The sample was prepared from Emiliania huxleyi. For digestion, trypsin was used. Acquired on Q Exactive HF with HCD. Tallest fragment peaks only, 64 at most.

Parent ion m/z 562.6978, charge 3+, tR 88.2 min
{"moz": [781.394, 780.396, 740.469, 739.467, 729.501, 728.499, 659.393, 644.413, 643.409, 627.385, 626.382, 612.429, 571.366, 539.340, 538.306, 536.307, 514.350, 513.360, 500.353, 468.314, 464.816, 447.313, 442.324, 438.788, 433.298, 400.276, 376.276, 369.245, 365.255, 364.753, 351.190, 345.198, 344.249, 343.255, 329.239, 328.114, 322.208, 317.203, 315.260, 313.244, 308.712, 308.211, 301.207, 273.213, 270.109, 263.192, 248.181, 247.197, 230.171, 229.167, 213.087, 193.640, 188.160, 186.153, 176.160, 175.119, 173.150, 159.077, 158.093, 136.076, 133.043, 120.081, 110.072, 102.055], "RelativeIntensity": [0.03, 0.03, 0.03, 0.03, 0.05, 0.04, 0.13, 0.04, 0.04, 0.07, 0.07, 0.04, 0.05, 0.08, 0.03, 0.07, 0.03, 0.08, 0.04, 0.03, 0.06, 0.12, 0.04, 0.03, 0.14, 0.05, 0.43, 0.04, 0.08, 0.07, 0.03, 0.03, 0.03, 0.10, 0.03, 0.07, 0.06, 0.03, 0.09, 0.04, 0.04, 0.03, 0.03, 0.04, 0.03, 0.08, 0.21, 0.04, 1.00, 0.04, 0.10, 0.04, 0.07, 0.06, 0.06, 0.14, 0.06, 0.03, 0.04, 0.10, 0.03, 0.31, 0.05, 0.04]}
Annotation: y1+ +K[+229.1629] = 376.276; y2+ +G = 433.298; y4+ +PE = 659.393; b1+ +[+229.1629]-I = 343.255; b2+ +V = 442.324; b3+ +E = 571.366; b4++ +K[+229.1629] = 464.816; b5++ +V = 514.350; a1+ = 315.260; E immonium = 102.055; whole tag = 230.171
ID: [+229.1629]-IVEK[+229.1629]VPEGK[+229.1629] (confidence 99%)
Calculated monoisotopic mass: 1685.0696 Da
Error: +1.2 ppm
Cleavages seen: 7 of 8
Measured neutral mass: 1685.072 Da
Order not shown by the fragments: P6-E7